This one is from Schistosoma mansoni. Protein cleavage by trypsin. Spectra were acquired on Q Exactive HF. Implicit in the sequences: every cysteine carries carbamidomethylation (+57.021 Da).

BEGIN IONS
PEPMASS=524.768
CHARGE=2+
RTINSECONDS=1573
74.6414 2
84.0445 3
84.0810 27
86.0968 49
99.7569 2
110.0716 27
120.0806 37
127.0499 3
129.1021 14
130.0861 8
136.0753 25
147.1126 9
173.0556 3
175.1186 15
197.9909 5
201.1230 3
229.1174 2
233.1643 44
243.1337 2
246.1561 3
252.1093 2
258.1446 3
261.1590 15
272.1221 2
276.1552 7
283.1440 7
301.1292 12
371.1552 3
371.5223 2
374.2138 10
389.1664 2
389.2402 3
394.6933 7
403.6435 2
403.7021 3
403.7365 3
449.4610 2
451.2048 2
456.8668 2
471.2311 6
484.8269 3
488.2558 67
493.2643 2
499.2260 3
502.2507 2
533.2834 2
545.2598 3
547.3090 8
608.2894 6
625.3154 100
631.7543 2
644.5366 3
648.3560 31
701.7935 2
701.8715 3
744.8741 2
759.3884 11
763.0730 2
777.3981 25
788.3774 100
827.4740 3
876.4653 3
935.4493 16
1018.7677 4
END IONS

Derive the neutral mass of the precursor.
1047.521 Da, from (m/z − 1.00728) × 2.

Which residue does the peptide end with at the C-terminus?
R, that is, arginine.

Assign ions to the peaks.
175.1186 → y1 +R
246.1561 → y2 +A
374.2138 → y3 +Q
488.2558 → y4 +N
625.3154 → y5 +H
788.3774 → y6 +Y
394.6933 → y6^2
935.4493 → y7 +F
261.1590 → b2 +LF
471.2311 → y4-17
608.2894 → y5-17
233.1643 → a2
252.1093 → HN internal
301.1292 → YH internal
451.2048 → HNQA internal
84.0445 → Q-17 immonium
86.0968 → L/I immonium
110.0716 → H immonium
120.0806 → F immonium
136.0753 → Y immonium

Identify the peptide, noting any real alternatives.
LFYHNQAR, confident